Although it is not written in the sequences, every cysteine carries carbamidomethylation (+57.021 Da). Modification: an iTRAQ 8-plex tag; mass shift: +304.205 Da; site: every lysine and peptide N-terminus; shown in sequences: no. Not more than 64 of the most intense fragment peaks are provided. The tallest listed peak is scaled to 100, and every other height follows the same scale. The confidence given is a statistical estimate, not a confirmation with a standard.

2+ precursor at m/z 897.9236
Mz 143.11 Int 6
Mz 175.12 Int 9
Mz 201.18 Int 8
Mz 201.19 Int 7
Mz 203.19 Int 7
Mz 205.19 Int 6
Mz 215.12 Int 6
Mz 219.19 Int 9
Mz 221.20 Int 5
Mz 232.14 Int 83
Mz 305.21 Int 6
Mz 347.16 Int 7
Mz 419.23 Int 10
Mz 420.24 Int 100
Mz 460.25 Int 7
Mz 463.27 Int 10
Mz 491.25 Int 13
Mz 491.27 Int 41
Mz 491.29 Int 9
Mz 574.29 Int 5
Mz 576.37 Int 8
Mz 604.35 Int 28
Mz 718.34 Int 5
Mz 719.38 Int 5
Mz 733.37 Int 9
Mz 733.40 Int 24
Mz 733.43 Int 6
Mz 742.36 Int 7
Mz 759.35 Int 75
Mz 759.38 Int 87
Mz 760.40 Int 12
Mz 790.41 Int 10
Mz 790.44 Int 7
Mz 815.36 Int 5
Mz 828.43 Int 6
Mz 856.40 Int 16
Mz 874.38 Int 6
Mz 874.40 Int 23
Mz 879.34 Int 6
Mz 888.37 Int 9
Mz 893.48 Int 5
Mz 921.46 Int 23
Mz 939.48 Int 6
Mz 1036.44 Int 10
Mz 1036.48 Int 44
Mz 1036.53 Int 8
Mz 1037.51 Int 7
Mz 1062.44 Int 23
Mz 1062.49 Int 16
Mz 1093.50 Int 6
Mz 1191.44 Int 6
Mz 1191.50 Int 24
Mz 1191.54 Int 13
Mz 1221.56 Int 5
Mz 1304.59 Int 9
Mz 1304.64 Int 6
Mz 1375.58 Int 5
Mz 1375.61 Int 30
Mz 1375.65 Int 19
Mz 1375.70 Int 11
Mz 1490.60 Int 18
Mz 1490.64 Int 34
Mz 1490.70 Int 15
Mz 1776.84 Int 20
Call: DAIEGMN[Deamidated]GQNLDGR, near certain, 99%
Mods: deamidation on N7 | Precursor error: -10.8 ppm | Intensity explained: 59%
Fragment annotation: b1 (420.24), y7 (759.38), y2 (232.14), b7 (1036.48), b2 (491.27), y13 (1375.61), b3 (604.35), y11 (1191.50), b4 (733.40), y10 (1062.44), y8 (874.40), b6 (921.46), y8-H2O (856.40), a2 (463.27), y1 (175.12), y12 (1304.59), a3 (576.37), y3 (347.16), y7-NH3 (742.36), y4 (460.25), b5 (790.44), b8 (1093.50), intact tag (305.21), y5 (574.29), b9 (1221.56)

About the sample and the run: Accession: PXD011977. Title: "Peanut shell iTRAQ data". The sample derives from Arachis hypogaea. The protease here was trypsin. What were the spectra measured on? TripleTOF 5600.